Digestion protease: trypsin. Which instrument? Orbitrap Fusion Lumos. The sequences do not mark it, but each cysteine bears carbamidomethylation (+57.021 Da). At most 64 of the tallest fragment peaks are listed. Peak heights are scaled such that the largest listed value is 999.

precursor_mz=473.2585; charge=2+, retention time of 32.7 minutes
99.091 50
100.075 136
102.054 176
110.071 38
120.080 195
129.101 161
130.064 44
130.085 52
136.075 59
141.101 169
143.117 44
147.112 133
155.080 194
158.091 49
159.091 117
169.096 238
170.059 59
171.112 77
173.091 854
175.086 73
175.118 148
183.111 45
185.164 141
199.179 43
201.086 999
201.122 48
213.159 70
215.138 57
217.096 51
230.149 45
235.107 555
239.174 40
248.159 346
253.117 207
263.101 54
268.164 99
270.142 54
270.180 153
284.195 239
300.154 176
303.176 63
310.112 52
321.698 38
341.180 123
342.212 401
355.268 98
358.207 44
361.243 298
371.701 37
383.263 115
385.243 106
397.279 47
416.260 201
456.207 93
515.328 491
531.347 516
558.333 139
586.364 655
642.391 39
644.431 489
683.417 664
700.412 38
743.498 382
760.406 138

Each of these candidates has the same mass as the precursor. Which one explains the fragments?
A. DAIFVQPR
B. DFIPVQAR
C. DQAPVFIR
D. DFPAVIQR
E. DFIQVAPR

Which one? D, DFPAVIQR. How many b and y ions does each candidate match? 2 for A, 4 for B, 1 for C, 8 for D and 4 for E.

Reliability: almost certain, 99%
Labelled peaks: 120.080 imm(F) | 158.091 y1-NH3 | 175.118 y1 | 235.107 a2 | 263.101 b2 | 268.164 PAV internal | 284.195 AVI internal | 303.176 y2 | 342.212 y6++ | 416.260 y3 | 515.328 y4 | 586.364 y5 | 683.417 y6